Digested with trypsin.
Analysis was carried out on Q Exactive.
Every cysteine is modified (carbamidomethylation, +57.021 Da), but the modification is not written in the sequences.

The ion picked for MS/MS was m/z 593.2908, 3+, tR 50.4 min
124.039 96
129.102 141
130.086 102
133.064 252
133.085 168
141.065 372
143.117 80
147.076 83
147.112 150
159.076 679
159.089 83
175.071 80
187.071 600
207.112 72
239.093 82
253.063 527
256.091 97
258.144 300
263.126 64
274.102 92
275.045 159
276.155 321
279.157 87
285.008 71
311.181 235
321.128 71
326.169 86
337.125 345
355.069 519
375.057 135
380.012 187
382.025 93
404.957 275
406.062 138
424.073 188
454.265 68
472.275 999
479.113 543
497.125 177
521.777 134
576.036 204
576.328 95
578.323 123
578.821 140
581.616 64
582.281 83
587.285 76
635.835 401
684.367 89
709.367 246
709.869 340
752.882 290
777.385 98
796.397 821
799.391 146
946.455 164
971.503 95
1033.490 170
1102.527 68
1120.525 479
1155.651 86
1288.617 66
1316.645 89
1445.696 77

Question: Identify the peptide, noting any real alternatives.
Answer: GESSFDLADRLDPVEK
Confidence in the match: 99%

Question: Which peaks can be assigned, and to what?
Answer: y4 = 472.275; y14++ = 796.397; a2 = 159.076; b2 = 187.071; y11++ = 635.835; y12++ iso1 = 709.869; y2 = 276.155; y2-H2O = 258.144; y13++ = 752.882; y12++ = 709.367; y1 = 147.112; y1-H2O = 129.102; y10++ iso1 = 578.821; y9++ = 521.777; y10++ = 578.323; y1-NH3 = 130.086; b3-H2O = 256.091; y8 = 971.503; b3 = 274.102; internal LDP = 326.169; internal SS-CO = 147.076; internal SS = 175.071; precursor-H2O+++ = 587.285; y4-H2O = 454.265